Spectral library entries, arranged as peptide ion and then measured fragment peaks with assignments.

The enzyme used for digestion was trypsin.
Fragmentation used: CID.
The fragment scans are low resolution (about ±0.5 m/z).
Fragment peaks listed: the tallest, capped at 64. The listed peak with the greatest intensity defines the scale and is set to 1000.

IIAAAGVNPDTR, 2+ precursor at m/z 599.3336
184.25/90
199.51/82
202.33/89
216.22/424
225.13/84
227.32/71 [b2]
276.35/320 [y2]
298.20/625 [b3]
302.19/76
327.21/104
361.26/98
364.73/81
385.44/390
412.24/169 [a5]
416.37/244
440.37/425 [b5]
441.39/98 [b5 M+1]
451.94/118
467.38/486
470.35/70 [y4-18]
471.15/93
476.88/75
481.20/98
483.32/117
486.28/259 [y10^2]
486.89/138
488.44/516 [y4]
497.40/182 [b6]
525.13/72
532.86/130
538.61/84
540.83/96
547.15/127
547.94/72
559.52/150
563.16/98
567.74/92
568.56/256
570.51/76
574.44/140
581.38/554
582.13/208
582.93/80
584.91/236
585.53/120
590.20/982 [p-18^2]
591.08/270
635.42/100
693.52/91 [b8-17]
701.61/288 [y6]
702.50/161 [y6 M+1]
710.36/452 [b8]
712.04/69
728.62/142
758.52/1000 [y7]
759.56/351 [y7 M+1]
829.52/469 [y8]
830.52/101 [y8 M+1]
901.74/70
922.62/70 [b10]
933.65/74
971.53/508 [y10]
972.72/168 [y10 M+1]
1033.33/70
Chance of being right: 99%

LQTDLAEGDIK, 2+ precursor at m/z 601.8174
225.01/30
242.14/131 [b2]
260.20/53 [y2]
343.20/36 [b3]
432.21/83 [y4]
440.33/40 [b4-18]
442.23/32
458.62/41
470.36/35
474.55/33
481.09/29
487.32/30
527.37/34
530.21/33
536.65/41
537.38/33
543.31/44
545.65/89 [y10^2]
553.09/30
554.60/39
556.60/41
557.28/50
558.31/94
560.54/37
561.44/49 [y5]
566.23/37
567.27/27
570.50/50
571.42/64 [b5]
574.07/58
576.06/35
577.68/43
580.11/30
580.99/29
583.45/377
584.51/564
585.38/44
587.37/38
589.98/28
592.24/104
593.00/1000 [p-18^2]
593.88/33
632.46/99 [y6]
633.41/59
644.07/79
672.99/222
710.92/81
745.46/74 [y7]
748.68/64
749.73/48
760.53/28
771.50/32 [b7]
794.51/35
832.58/29
860.52/72 [y8]
861.51/43 [y8 M+1]
924.59/70
925.52/147 [b9-18]
926.55/75
943.50/81 [b9]
944.61/39
960.85/58
961.59/654 [y9]
962.56/280 [y9 M+1]
Chance of being right: 99%

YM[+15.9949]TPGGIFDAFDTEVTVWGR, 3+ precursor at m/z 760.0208
232.06/27 [y2]
311.22/27 [b2]
412.22/50 [b3]
418.22/272 [y3]
419.28/21 [y3 M+1]
517.30/200 [y4]
518.26/30 [y4 M+1]
535.35/26 [b10^2]
596.46/34
605.55/27 [y10^2]
609.03/33
618.34/264 [y5]
619.38/42 [y5 M+1]
645.12/27
707.87/28 [b13-18^2]
717.36/247 [y6]
718.49/94 [y6 M+1]
723.10/21
736.39/97 [b7]
738.59/22
742.44/60
748.19/156
772.32/72
781.51/61 [b14^2]
808.35/25
822.15/27
826.37/26
830.83/152 [b15^2]
831.48/102
846.56/54 [y7]
854.19/25
863.73/48
872.74/267 [b16-18^2 or b16-17^2]
881.66/306 [b16^2]
882.68/38
883.61/29
912.93/58
913.71/34
922.18/1000 [b17-18^2]
923.03/69
925.36/90 [y17-17^2 or y17-18^2]
931.08/271 [b17^2]
932.01/35
934.56/36
947.57/44 [y8]
975.83/53
984.63/33 [y18^2]
998.54/35 [b9]
1015.28/40
1023.88/237 [b18^2]
1024.52/192
1025.45/24
1044.67/29
1052.75/58
1062.63/45 [y9]
1069.51/86 [b10]
1070.56/24 [b10 M+1]
1132.59/22
1216.67/50 [b11]
1217.68/40 [b11 M+1]
1331.65/36 [b12]
1332.59/22 [b12 M+1]
1561.78/29 [b14]
1562.72/38
Chance of being right: 99%

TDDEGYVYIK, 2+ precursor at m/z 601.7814
217.03/187 [b2]
245.09/124
332.12/154 [b3]
401.23/122
423.28/396 [y3]
426.18/132
461.13/391 [b4]
470.24/141
471.50/117
482.42/111
485.40/138
488.40/176
499.36/105
500.17/145 [b5-18]
501.37/116
502.36/131
504.14/128
513.25/108
515.79/113
518.01/112
522.38/493 [y4]
529.30/118
534.66/106
536.08/100
540.33/135
542.43/112
550.90/154
552.69/110
556.20/156
557.53/257
558.99/145
562.32/146
563.44/134
566.35/181
567.76/167
569.55/116
570.81/172
573.37/187
583.20/739
584.18/1000
585.01/347
590.23/151
591.73/304
592.71/850 [p-18^2]
593.38/439
661.31/128
663.25/300 [b6-18]
681.36/202 [b6]
685.54/149 [y5]
687.19/140
726.78/105
742.42/759 [y6]
743.54/357 [y6 M+1]
751.96/135
755.55/110
780.42/161 [b7]
871.59/311 [y7]
872.47/126 [y7 M+1]
943.56/105 [b8]
986.59/909 [y8]
987.66/481 [y8 M+1]
1056.53/162 [b9]
1057.36/127 [b9 M+1]
1101.64/139 [y9]
Chance of being right: 99%